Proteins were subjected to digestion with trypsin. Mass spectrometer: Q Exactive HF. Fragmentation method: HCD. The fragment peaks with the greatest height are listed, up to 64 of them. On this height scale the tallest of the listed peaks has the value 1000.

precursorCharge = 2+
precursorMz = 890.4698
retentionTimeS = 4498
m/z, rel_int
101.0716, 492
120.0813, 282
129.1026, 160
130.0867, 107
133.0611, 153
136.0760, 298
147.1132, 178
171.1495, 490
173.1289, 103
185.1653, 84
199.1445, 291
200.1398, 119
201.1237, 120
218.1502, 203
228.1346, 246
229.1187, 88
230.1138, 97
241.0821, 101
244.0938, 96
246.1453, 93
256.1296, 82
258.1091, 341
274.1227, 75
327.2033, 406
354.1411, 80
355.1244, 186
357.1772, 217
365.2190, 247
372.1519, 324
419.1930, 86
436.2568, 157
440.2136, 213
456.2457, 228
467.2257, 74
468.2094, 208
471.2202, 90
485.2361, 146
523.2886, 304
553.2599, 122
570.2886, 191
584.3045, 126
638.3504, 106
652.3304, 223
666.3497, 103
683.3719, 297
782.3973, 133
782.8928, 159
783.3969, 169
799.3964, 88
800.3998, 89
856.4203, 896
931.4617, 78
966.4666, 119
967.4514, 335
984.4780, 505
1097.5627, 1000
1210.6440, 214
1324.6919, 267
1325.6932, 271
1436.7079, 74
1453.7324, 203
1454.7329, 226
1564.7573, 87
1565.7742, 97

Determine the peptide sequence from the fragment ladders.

The precursor appears at m/z 890.4698 with charge 2+; its neutral mass is 1778.925 Da.

In the y series, reading runs from the C-terminus and begins at water plus a proton (19.018):
y1 147.1132: +128.0954 = K
y2 218.1502: +71.0370 = A
y3 365.2190: +147.0688 = F
y4 436.2568: +71.0378 = A
y5 523.2886: +87.0318 = S
y6 652.3304: +129.0418 = E
y7 799.3964: +147.0660 = F
y8 856.4203: +57.0239 = G
y9 984.4780: +128.0577 = Q
y10 1097.5627: +113.0847 = L/I
y11 1210.6440: +113.0813 = L/I
y12 1324.6919: +114.0479 = N
y13 1453.7324: +129.0405 = E
The gap from the last y ion to the whole peptide (MH+) is 326.20, which corresponds to unidentified residues

From the N-terminus, the b series, with one proton (1.007) as its origin:
b2 199.1445: +198.1372 = possibly V + V
b3 327.2033: +128.0588 = Q
b4 456.2457: +129.0424 = E
b5 570.2886: +114.0429 = N
b6 683.3719: +113.0833 = L/I

Putting the steps together: <198.1372>QENLLQGFESAFAK. This is not a full sequence. I and L are not distinguished.

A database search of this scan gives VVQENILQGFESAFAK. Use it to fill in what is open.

VV accounts for the 198.1372 gap (calc. 198.137).
The peptide's calculated mass is 1778.920 Da.

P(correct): 0.99
Ion assignments:
1097.5627 y10
856.4203 y8
984.4780 y9
101.0716 imm(Q)
171.1495 a2
327.2033 b3
258.1091 internal QE
967.4514 y9-NH3
372.1519 internal QEN
523.2886 y5
683.3719 b6
199.1445 b2
120.0813 imm(F)
1325.6932 y12 isotope
1324.6919 y12
365.2190 y3
228.1346 internal VQ
456.2457 b4
1454.7329 y13 isotope
652.3304 y6
357.1772 internal VQE
1210.6440 y11
218.1502 y2
1453.7324 y13
570.2886 b5
147.1132 y1
783.3969 y14-NH3 2+ isotope
129.1026 y1-H2O
782.8928 y14-NH3 2+
436.2568 y4
485.2361 internal QENI
782.3973 y14-H2O 2+
553.2599 b5-NH3
201.1237 y2-NH3
200.1398 y2-H2O
966.4666 y9-H2O
130.0867 y1-NH3
666.3497 b6-NH3
1565.7742 y14-NH3 isotope
230.1138 internal QE-CO
244.0938 internal EN
471.2202 internal VQEN
800.3998 y7 isotope
799.3964 y7
1564.7573 y14-NH3
354.1411 internal QEN-H2O
1436.7079 y13-NH3